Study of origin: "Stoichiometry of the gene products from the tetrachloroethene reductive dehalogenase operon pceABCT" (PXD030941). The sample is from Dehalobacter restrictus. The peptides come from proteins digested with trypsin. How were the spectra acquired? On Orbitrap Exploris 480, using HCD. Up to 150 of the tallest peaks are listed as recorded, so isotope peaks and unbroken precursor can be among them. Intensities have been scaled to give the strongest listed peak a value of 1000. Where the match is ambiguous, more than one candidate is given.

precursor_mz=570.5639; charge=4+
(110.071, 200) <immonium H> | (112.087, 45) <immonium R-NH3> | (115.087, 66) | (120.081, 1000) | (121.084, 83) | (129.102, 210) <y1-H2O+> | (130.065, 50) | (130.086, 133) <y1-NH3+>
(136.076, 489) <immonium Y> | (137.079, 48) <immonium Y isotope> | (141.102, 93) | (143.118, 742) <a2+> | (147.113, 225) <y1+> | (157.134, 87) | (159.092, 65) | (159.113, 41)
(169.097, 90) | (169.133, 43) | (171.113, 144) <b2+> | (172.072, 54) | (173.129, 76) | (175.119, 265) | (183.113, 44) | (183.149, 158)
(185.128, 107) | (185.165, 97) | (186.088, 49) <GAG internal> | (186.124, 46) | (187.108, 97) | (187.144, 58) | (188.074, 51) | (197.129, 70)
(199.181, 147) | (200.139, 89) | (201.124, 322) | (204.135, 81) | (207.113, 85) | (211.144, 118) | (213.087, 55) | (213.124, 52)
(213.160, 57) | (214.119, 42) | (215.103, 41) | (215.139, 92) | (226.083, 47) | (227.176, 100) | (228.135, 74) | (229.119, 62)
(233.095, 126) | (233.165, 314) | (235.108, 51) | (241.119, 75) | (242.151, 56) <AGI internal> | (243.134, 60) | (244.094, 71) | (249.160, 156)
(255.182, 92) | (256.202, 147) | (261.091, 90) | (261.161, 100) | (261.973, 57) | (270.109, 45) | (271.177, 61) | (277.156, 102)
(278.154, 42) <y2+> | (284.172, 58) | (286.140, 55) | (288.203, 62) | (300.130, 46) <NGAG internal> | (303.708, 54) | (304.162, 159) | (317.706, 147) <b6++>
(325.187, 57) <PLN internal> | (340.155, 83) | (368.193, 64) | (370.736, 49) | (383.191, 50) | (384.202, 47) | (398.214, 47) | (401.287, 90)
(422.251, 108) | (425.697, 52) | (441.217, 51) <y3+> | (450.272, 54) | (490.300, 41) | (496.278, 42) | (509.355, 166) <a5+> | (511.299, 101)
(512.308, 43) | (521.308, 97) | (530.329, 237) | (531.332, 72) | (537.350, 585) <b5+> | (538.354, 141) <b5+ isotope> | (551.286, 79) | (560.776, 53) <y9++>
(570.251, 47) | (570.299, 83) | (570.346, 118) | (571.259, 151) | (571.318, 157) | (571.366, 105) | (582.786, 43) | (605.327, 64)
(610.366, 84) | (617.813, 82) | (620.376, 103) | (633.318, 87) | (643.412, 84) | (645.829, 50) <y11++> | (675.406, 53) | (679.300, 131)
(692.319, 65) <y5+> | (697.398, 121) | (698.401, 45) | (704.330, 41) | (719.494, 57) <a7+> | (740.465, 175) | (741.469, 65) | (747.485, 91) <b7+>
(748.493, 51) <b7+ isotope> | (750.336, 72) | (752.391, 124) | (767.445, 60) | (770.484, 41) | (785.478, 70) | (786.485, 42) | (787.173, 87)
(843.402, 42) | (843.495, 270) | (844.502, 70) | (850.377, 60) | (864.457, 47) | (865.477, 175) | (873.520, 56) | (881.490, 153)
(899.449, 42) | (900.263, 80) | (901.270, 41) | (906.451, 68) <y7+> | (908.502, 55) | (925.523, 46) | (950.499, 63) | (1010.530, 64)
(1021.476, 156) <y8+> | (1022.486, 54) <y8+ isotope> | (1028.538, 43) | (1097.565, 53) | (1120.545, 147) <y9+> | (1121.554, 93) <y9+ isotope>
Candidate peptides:
- GLRPIPLNGAGIVDTINHYMK: high, 90%
Calculated monoisotopic mass: 2278.2256 Da
Precursor mass error: +0.4 ppm
Matched intensity: 29%
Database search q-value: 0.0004
Protein: histidine kinase (GQ588_07475, A0A857DIN9)
Species: Dehalobacter restrictus
Order not fixed by the main ion series: G1-L2, R3-I5, N8-A10, G11-I12, T15-I16, N17-H18